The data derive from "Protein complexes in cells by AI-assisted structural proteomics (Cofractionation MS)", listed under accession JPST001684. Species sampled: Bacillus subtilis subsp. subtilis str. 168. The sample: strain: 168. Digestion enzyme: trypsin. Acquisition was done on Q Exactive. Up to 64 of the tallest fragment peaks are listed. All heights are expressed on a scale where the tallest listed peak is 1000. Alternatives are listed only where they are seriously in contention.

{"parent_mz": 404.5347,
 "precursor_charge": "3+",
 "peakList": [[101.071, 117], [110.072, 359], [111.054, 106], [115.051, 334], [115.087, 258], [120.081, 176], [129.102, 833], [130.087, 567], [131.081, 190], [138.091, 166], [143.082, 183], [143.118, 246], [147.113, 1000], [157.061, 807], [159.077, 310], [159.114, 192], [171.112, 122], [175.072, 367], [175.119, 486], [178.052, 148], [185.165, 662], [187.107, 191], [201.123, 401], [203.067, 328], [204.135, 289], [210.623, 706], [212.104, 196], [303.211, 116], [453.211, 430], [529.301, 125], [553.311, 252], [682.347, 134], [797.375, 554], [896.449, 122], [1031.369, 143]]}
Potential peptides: {"SDLVDESYKR": "99%"}
Modified residues: none | Chemical formula: C51H82N14O20 | Mass error: -0.6 ppm | Matched intensity: 20% | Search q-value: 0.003 | Organism: Bacillus subtilis | Specificity: one end was not made by the enzyme
Assigned peaks:
797.375,y6
175.119,y1
175.072,a2
203.067,b2
553.311,y4
682.347,y5
896.449,y7
303.211,y2